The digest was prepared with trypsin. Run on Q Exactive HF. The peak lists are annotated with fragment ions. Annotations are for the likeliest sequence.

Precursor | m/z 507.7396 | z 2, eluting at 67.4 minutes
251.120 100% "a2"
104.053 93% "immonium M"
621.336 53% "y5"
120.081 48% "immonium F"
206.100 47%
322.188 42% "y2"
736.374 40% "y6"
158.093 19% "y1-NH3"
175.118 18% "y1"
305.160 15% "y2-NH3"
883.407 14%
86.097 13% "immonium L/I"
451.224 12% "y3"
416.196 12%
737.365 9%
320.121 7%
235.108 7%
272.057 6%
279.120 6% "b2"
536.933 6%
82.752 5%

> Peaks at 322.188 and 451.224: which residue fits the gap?
With a residue mass of 129.043, glutamate (E) matches the gap of 129.036.

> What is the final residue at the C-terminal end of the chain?
R (arginine).

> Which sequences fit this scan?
{"MFDGIEFR": "99%"}